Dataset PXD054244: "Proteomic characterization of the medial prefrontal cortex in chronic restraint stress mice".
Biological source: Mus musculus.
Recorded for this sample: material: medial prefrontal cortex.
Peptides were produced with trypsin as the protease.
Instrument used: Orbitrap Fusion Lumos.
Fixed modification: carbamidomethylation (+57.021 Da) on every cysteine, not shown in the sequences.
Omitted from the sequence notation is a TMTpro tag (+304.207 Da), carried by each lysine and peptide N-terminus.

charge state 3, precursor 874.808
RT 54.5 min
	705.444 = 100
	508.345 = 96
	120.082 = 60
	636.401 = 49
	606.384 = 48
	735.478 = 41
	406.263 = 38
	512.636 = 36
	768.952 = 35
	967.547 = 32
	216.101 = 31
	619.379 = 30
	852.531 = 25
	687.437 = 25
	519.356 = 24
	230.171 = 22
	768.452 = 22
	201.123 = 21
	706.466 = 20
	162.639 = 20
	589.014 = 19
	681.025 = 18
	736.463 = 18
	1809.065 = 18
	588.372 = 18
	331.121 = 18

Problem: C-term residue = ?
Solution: That is lysine (K).

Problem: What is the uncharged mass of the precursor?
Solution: By the relation M = (m/z − 1.00728) × 3, M is 2621.402 Da.

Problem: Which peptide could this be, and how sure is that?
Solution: TLSVFDSNEDITNFVQGK, confident

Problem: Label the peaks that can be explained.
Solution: [(120.082, "immonium F"), (201.123, "internal-LS"), (216.101, "internal-TN"), (406.263, "b1"), (508.345, "y2"), (519.356, "b2"), (588.372, "b3-H2O"), (606.384, "b3"), (619.379, "y3-NH3"), (636.401, "y3"), (687.437, "b4-H2O"), (705.444, "b4"), (735.478, "y4"), (852.531, "b5"), (967.547, "b6")]

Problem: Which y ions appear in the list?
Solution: y2, y3 and y4.

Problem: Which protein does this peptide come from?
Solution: TBC1 domain family member 8B (Tbc1d8b, A3KGB4), residues 101 to 118.